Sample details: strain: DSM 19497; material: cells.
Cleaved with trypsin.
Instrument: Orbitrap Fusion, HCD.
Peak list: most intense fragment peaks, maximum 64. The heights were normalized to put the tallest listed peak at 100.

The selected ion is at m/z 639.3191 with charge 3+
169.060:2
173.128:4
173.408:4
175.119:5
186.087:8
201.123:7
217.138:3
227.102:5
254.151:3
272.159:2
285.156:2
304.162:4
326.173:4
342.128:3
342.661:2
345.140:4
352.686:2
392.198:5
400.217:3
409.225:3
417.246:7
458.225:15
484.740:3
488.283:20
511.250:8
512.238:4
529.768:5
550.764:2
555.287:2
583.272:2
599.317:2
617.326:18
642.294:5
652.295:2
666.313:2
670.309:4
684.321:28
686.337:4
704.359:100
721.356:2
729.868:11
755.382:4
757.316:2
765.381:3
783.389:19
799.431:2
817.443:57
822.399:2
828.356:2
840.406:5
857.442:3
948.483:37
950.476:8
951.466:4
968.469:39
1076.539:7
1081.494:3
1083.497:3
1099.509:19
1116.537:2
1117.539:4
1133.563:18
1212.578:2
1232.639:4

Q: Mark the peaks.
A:
| m/z | ion |
|---|---|
| 173.128 | a2+ |
| 175.119 | y1+ |
| 186.087 | int(GQ) |
| 201.123 | b2+ |
| 227.102 | int(PE) |
| 254.151 | b3-H2O+ |
| 272.159 | b3+ |
| 285.156 | int(VGQ) |
| 304.162 | y2+ |
| 326.173 | int(PEV) |
| 342.128 | int(DPE) |
| 345.140 | int(SAAD) |
| 352.686 | y6++ |
| 400.217 | y3-NH3+ |
| 409.225 | y7++ |
| 417.246 | y3+ |
| 458.225 | b5+ |
| 488.283 | y4+ |
| 511.250 | int(PEVGQ) |
| 529.768 | y9-H2O++ |
| 599.317 | y5-H2O+ |
| 617.326 | y5+ |
| 642.294 | int(PEVGQM) |
| 666.313 | b7-H2O+ |
| 684.321 | b7+ |
| 704.359 | y6+ |
| 721.356 | y13-NH3++ |
| 729.868 | y13++ |
| 765.381 | b8-H2O+ |
| 783.389 | b8+ |
| 799.431 | y7-H2O+ |
| 817.443 | y7+ |
| 822.399 | b9-H2O+ |
| 840.406 | b9+ |
| 948.483 | y8+ |
| 968.469 | b10+ |
| 1076.539 | y9+ |
| 1081.494 | b11-H2O+ |
| 1099.509 | b11+ |
| 1116.537 | y10-NH3+ |
| 1133.563 | y10+ |
| 1232.639 | y11+ |

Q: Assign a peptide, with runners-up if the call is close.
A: ISAADPEVGQMISEAIER
P(correct): 0.99
Runners-up: nothing close

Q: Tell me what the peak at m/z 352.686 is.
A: Peak at m/z 352.686, assigned y6++: the last 6 residues (SEAIER), charge 2+.

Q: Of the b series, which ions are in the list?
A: b2, b3, b5, b7, b8, b9, b10 and b11.

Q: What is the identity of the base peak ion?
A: It is y6+ at m/z 704.359: the last 6 residues (SEAIER), charge 1+.